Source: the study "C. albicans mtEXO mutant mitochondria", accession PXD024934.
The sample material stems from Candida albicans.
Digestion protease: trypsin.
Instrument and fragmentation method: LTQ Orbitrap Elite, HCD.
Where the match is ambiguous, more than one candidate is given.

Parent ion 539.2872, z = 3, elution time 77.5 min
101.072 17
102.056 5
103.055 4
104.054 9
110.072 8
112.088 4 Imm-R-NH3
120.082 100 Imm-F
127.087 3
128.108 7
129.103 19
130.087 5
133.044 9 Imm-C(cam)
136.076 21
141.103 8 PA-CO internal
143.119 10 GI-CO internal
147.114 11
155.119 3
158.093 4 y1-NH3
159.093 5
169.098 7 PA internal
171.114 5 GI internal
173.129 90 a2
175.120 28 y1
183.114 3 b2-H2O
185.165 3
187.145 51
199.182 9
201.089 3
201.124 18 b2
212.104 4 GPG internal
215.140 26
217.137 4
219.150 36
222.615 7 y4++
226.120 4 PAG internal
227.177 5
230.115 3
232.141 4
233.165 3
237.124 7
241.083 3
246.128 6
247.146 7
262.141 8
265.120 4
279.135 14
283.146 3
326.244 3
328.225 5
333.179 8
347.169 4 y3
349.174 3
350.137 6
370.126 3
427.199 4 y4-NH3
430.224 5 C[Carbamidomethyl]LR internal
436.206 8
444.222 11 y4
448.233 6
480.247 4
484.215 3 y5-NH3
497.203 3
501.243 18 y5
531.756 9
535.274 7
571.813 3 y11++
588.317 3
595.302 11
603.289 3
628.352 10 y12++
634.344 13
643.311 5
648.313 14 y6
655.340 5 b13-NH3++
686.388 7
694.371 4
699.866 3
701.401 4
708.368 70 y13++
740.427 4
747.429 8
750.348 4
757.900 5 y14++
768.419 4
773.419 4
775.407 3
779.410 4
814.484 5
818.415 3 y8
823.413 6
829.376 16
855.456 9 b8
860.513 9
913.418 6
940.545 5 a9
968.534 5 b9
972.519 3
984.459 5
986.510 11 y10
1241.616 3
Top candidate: TVC[Carbamidomethyl]LRPAGIFGPGDR (0.99)
Modifications: carbamidomethylation on C3; Calculated monoisotopic mass: 1614.8300 Da; Precursor mass error: +6.0 ppm; Matched intensity: 48%; Bond coverage: 12 of 14; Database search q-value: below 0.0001; Organism: Candida albicans; Observed mass: 1614.840 Da; Order not fixed by the main ion series: P6-A7, G13-D14
Probably mixed in: TLLIVVSSDK (2+), giving 147.11 [y1], 215.14 [b2], 262.14 [y2], 328.23 [b3], 349.17 [y3], 436.21 [y4], 535.27 [y5], 634.34 [y6], 747.43 [y7], 860.51 [y8]